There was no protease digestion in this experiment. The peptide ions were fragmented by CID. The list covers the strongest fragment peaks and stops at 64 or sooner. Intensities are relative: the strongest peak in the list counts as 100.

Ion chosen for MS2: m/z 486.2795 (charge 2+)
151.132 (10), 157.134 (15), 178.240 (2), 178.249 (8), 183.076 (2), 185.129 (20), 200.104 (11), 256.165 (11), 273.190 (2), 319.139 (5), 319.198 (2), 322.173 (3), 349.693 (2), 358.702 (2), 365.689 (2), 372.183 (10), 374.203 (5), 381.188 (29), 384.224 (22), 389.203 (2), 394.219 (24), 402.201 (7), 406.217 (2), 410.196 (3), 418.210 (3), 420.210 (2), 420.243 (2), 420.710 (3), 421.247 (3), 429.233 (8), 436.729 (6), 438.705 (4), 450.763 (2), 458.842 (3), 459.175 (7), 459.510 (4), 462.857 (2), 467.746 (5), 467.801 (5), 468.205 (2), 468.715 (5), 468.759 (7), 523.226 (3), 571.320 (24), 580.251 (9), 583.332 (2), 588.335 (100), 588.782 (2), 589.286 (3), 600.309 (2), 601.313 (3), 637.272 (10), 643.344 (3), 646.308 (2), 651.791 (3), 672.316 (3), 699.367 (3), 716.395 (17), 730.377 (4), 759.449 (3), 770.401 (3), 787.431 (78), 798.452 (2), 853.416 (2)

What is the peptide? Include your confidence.
AIAQPATTAK [firm, 99%]

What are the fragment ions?
157.134 a2
185.129 b2
200.104 int AQ
256.165 b3
319.198 y3
349.693 y7-H2O++
358.702 y7++
384.224 b4
394.219 y8++
420.243 y4
450.763 y9++
588.335 y6
699.367 y7-NH3
716.395 y7
770.401 y8-NH3
787.431 y8

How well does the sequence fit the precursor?
The theoretical value, m/z 486.2796, yields a relative error of -0.3 ppm.

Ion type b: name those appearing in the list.
b2, b3 and b4.

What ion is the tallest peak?
The peak at m/z 588.335 is assigned to y6, which represents the last 6 residues (PATTAK), charge 1+.